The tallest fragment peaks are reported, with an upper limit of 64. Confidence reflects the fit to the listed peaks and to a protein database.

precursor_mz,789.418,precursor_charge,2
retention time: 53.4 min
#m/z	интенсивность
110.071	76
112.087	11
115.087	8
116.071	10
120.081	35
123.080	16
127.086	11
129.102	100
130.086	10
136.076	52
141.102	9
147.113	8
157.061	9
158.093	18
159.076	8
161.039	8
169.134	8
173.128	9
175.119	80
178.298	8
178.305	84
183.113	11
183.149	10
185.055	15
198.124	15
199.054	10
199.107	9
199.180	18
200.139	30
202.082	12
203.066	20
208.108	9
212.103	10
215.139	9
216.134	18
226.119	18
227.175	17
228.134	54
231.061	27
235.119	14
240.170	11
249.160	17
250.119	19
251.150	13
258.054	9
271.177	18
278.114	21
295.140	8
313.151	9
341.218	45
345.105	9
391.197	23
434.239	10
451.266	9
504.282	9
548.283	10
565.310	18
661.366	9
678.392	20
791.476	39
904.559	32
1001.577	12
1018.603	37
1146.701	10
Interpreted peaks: 175.119 = y1; 451.266 = y3; 565.310 = y4; 678.392 = y5; 791.476 = y6; 904.559 = y7; 1018.603 = y8; 1146.701 = y9; 231.061 = b2; 345.105 = b3; 158.093 = y1-NH3; 271.177 = y2-NH3; 434.239 = y3-NH3; 548.283 = y4-NH3; 661.366 = y5-NH3; 1001.577 = y8-NH3; 203.066 = a2; 341.218 = internal NIL; 391.197 = internal LNY; 504.282 = internal LLNY; 112.087 = immonium R-NH3; 136.076 = immonium Y
Sequences that fit:
* DDNSKNILLNYLR: confident
PTMs: none | Theoretical neutral mass: 1576.8209 Da | Backbone bonds with an ion: 10 of 12 | Protein match: CLIC N-terminal domain-containing protein (O3P69_008440, A0AAW0SLK4) | Protein positions: 204-216 | Taxon: Scylla paramamosain | Observed mass: 1576.821 Da | Stretches of unproven order: Y11-L12

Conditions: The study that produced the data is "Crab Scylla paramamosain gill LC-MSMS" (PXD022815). The sample was taken from Scylla paramamosain. Label-free proteomics of mud crab gills to study responses to low (5 ppt) and high (33 ppt) salinity compared with 25 ppt control, after 6 hours and 10 days of exposure. Three individuals per group were sampled. The digesting enzyme was trypsin. Spectra were recorded on Orbitrap Fusion Lumos using HCD fragmentation.